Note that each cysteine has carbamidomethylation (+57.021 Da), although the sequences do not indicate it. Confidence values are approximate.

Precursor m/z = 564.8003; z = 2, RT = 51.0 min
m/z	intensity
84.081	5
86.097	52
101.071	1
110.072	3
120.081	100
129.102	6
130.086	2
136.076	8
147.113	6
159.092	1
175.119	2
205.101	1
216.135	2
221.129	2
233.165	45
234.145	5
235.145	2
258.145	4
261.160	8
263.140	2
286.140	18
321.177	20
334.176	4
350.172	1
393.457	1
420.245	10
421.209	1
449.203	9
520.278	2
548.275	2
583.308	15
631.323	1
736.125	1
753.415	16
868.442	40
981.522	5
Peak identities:
84.081,Imm-K-NH3
86.097,Imm-L/I
120.081,Imm-F
129.102,y1-H2O
130.086,y1-NH3
136.076,Imm-Y
147.113,y1
216.135,y2-H2O
233.165,a2
234.145,y2
235.145,YV-CO internal
261.160,b2
263.140,YV internal
286.140,LDG internal
321.177,y3
334.176,GIY internal
350.172,YVS internal
420.245,y4
449.203,DGIY internal
583.308,y5
753.415,y7
868.442,y8
981.522,y9
Match: FLDGIYVSSK (confidence 0.99)
Mods: none
Theoretical neutral mass: 1127.5863 Da
Precursor mass error: -0.2 ppm
Explained intensity: 94%
Bonds covered: 8 of 9
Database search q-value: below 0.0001

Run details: Taxon: Schistosoma mansoni. The sample: material: esophageal fragment; time: adult, 45 days after mouse infection. Enzymatic digestion was performed using trypsin.